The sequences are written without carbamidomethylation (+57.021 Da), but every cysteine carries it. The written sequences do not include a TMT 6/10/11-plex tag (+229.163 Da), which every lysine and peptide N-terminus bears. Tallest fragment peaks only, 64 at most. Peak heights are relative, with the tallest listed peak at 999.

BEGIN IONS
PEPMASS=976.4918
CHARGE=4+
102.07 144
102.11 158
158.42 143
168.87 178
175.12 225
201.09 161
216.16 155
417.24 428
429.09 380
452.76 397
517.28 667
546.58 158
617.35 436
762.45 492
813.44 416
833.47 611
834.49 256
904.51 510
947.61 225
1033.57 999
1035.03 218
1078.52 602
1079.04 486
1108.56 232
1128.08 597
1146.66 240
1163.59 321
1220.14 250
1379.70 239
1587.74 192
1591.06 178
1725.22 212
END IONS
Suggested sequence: VVYGGGAAEISCALAVSQEADKCPTLEQYAMR
ID confidence: 0.90
Not ruled out: none
Calculated monoisotopic mass: 3901.9418 Da
Mass error: -1.0 ppm
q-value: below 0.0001
Taxon: Rattus norvegicus
Neutral mass: 3901.938 Da
Explained peaks: y1 at 175.12 | b6 at 762.45 | y11 2+ at 813.44 | b7 at 833.47 | b8 at 904.51 | b9 at 1033.57 | y15 2+ at 1035.03 | y16 2+ at 1078.52 | y9 at 1108.56 | y17 2+ at 1128.08 | b10 at 1146.66 | y18 2+ at 1163.59 | y19 2+ at 1220.14

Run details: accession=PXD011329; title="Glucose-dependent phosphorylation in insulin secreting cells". Taxonomy: Rattus norvegicus. Sample conditions: strain: INS-1E; material: cell lysate; medium: Krebs-Ringer bicarbonate HEPES buffer; multiplexed conditions: high glucose 16.7 mM and low glucose 2.5 mM at 5, 30 and 60 min. Digestion of the proteins employed trypsin. Note that the instrument was LTQ Orbitrap Elite.